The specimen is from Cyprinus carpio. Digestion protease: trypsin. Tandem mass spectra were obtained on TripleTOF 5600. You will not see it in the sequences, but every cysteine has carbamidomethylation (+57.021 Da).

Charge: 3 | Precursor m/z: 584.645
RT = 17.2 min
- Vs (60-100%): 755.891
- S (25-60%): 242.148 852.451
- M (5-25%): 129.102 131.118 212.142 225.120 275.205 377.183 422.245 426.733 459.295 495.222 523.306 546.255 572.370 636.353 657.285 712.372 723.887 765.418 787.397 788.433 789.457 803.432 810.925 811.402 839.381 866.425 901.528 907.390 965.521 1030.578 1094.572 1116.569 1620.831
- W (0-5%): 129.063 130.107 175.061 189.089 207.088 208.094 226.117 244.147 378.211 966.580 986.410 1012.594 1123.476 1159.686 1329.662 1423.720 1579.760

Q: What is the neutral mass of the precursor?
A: 1750.913 Da, found by subtracting 1.00728 from the m/z and multiplying the difference by 3.

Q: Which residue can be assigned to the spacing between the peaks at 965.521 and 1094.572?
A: It works out to 129.051, which fits glutamate (E) (residue mass 129.043).

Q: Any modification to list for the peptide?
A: Yes, it is modified: oxidation on M13.

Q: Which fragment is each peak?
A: 129.102 = y1-H2O | 225.120 = b2-NH3 | 242.148 = b2 | 275.205 = y2 | 377.183 = TM[Oxidation]K internal | 422.245 = y3 | 426.733 = y7²⁺ | 459.295 = y4-CH4SO | 712.372 = y12²⁺ | 723.887 = y13-CH4SO²⁺ | 755.891 = y13²⁺ | 765.418 = y6 | 787.397 = b7 | 810.925 = y14-H2O²⁺ | 811.402 = y14-NH3²⁺ | 852.451 = y7 | 901.528 = y8-CH4SO | 965.521 = y8 | 1030.578 = y9-CH4SO | 1094.572 = y9 | 1116.569 = b10 | 1423.720 = y12 | 1620.831 = y14-H2O

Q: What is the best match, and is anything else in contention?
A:
- LQSSNKEISELTM[Oxidation]KK, confident, 99%

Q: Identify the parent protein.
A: Desmoplakin a (A0A8C1Q8E9), residues 1630 to 1644 (other genes whose proteins hold it: 6).

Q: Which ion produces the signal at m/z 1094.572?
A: m/z 1094.572 is y9: the last 9 residues (EISELTMKK), charge 1+.

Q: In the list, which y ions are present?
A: y2, y3, y6, y7, y8, y9, y12 and y13.